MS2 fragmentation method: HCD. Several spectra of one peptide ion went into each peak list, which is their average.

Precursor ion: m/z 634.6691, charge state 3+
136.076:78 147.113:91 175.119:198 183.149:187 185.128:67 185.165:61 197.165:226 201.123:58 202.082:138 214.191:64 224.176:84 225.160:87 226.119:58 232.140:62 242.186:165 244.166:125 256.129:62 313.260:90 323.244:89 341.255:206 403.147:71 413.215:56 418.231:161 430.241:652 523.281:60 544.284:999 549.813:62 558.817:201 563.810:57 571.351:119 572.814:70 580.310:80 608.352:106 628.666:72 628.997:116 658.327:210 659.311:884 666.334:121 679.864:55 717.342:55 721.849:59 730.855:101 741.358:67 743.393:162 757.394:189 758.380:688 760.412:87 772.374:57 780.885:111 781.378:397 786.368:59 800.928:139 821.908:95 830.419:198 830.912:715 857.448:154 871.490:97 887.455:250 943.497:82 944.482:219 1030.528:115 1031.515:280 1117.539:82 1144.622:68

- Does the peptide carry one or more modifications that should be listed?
  Yes; deamidation on N13.

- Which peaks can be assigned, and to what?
  175.119	y1
201.123	internal-VT
214.191	a2
224.176	b2-H2O
225.160	b2-NH3
232.140	y2
242.186	b2
256.129	internal-PTG
313.260	a3
323.244	b3-H2O
341.255	b3
403.147	internal-TEGD
413.215	y4-NH3
430.241	y4
523.281	b10^2
544.284	y5
563.810	b11-H2O^2
571.351	b5
572.814	b11^2
580.310	y11^2
628.666	parent-H2O^3
628.997	parent-NH3^3
659.311	y6
666.334	y13^2
679.864	b13^2
721.849	y14-H2O^2
730.855	y14^2
741.358	y7-NH3
743.393	b7
758.380	y7
772.374	y15-H2O^2
781.378	y15^2
821.908	y16-H2O^2
830.912	y16^2
857.448	y8
871.490	b8
887.455	y17^2
944.482	y9
1031.515	y10
1144.622	b11

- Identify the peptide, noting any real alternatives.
  KIVTEGDKSSVVN[+0.9840]NPTGR, probability 95%

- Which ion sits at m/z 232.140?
  For m/z 232.140, the assignment is y2: the last 2 residues (GR), charge 1+.

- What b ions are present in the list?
  b2, b3, b5, b7, b8, b10, b11 and b13.

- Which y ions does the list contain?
  y1, y2, y4, y5, y6, y7, y8, y9, y10, y11, y13, y14, y15, y16 and y17.